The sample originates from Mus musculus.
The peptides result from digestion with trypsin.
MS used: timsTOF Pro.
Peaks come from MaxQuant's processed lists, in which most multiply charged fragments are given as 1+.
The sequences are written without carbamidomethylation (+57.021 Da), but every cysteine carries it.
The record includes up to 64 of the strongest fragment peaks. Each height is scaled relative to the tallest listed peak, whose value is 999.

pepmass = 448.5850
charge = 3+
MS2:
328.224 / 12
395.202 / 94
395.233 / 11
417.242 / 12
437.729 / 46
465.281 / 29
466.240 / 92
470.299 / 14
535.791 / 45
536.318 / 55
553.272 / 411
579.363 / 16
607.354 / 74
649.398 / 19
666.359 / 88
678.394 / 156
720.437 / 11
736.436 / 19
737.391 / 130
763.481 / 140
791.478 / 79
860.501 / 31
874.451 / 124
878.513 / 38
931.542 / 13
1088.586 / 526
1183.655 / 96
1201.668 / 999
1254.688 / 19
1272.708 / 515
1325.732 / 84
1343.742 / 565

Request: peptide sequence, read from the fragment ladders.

At charge 3+, a precursor m/z of 448.5850 gives a neutral mass of 1342.733 Da.

From the C-terminus, the y series, with water plus one proton (19.018) as its origin:
y 395.202: +376.184 = residues left unassigned
y 466.240: +71.038 = A
y 553.272: +87.032 = S
y 666.359: +113.087 = L/I
y 737.391: +71.032 = A
y 874.451: +137.060 = H
y 1088.586: +214.135 = possibly L/I + T (order not shown)
y 1201.668: +113.082 = L/I
y 1272.708: +71.040 = A
Intact peptide (MH+) less the final y ion: 71.03 = A

Here is the b series, read from the N-terminus and starting from a proton (1.007):
b 470.299: +469.292 = residues left unassigned
b 607.354: +137.055 = H
b 678.394: +71.040 = A
b 791.478: +113.084 = L/I
b 878.513: +87.035 = S

These singly charged ions give only part of the sequence: AAL{214.135}HALSA{376.184}. L = Leu or Ile.

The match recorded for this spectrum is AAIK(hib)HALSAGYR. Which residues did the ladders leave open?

The gap of 214.135 is K(hib), calculated 214.132.
The gap of 376.184 is GYR, calculated 376.186.
Whole peptide: calculated 1342.736 Da, measured 1342.733.

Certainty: probable
Peak identities:
int IK(hib) 328.224
y3 395.202
y8 2+ 437.729
int IK(hib)H 465.281
y4 466.240
b4 470.299
y9-H2O 2+ 535.791
int AIK(hib)H 536.318
y5 553.272
a5 579.363
b5 607.354
y6 666.359
b6 678.394
y7 737.391
a7 763.481
b7 791.478
b8-H2O 860.501
y8 874.451
b8 878.513
b9-H2O 931.542
y9 1088.586
y10-H2O 1183.655
y10 1201.668
y11-H2O 1254.688
y11 1272.708
precursor 1343.742